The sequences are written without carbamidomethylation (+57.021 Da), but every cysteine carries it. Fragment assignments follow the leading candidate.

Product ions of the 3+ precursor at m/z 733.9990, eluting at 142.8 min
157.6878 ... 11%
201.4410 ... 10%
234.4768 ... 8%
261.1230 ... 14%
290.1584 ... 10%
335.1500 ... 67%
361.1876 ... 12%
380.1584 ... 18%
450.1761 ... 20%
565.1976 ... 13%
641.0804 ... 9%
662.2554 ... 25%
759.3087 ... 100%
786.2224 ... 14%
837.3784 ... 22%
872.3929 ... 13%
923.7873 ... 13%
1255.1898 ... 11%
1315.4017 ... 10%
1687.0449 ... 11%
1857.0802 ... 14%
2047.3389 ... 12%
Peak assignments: 261.1230: internal-PY; 335.1500: y(2); 361.1876: internal-FVN; 380.1584: y(6)^2; 450.1761: y(3); 565.1976: y(4); 662.2554: y(5); 759.3087: y(6); 837.3784: b(7); 872.3929: y(7)
Call: VQDPYAYFVNMLPPDDCR
Estimated probability: 0.90
Chemical formula: C98H142N24O30S2
Calculated mass: 2198.9765 Da
Matched intensity: 69%
Protein match: Cofilin 1 (CFL1, A0A671TTS1)
Taxon: Sparus aurata
Neutral mass: 2198.975 Da
Residues the ladder does not order: V1-Y7, F8-M11, C17-R18

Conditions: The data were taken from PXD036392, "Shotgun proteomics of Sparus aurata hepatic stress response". Sample: Sparus aurata. Experimental condition: material: liver; trial: net handling; time: 45 days. The protease used was trypsin. MS used: Q Exactive.